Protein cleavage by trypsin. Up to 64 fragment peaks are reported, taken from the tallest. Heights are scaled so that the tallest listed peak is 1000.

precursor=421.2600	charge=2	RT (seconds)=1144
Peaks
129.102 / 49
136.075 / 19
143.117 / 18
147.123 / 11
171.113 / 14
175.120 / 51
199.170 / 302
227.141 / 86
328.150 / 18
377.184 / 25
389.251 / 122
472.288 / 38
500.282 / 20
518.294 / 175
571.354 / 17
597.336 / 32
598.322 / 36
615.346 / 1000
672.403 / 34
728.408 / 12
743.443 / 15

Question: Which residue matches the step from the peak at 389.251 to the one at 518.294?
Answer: A difference of 129.043 is observed; it matches glutamate (E), residue mass 129.043.

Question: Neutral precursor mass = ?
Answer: 840.505 Da, from (m/z − 1.00728) × 2.

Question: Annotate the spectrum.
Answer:
175.12: y1 +R
389.25: y3 +TL
518.29: y4 +E
615.35: y5 +P
500.28: y4-18
597.34: y5-18
598.32: y5-17
328.15: int. PET

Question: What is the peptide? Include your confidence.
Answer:
- LLPETLR [very strong]

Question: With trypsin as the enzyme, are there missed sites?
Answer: None present.

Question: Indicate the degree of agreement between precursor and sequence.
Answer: The calculated m/z equals 421.2607; accordingly, the error equals -1.7 ppm.